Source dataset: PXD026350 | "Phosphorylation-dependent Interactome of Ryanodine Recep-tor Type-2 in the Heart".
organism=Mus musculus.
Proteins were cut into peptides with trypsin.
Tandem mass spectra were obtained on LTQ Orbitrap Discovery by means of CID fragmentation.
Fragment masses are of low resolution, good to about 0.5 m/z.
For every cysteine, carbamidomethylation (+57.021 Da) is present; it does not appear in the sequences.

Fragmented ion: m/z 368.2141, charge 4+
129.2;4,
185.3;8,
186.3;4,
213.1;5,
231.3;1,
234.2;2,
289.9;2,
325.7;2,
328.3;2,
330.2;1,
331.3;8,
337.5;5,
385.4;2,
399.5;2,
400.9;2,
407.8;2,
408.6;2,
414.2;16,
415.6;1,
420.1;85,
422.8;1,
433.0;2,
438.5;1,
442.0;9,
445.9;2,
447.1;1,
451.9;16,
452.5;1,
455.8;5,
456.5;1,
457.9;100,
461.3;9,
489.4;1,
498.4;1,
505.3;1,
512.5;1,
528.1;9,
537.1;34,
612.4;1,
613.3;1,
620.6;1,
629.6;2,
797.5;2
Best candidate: VLGKPKQEELNSK
Certainty: firm, 99%
Monoisotopic mass: 1468.8249 Da | Backbone bonds with an ion: 5 of 12 | From protein: Myosin light chain 3 (Myl3, P09542) | Protein positions: 104-116 | Taxon: Mus musculus | Measured neutral mass: 1468.827 Da | Order not shown by the fragments: G3-K4, P5-E9, L10-S12
Ion assignments:
- 461.3: y4
- 537.1: y9^2+
- 629.6: y11^2+
- 420.1: y11^3+
- 457.9: y12^3+
- 213.1: b2
- 337.5: b9^3+
- 442.0: b12^3+
- 129.2: y1-H2O
- 414.2: y11-H2O^3+
- 451.9: y12-H2O^3+
- 185.3: a2
- 331.3: y3-NH3 or b9-H2O^3+
- 528.1: y9-H2O^2+ or y9-NH3^2+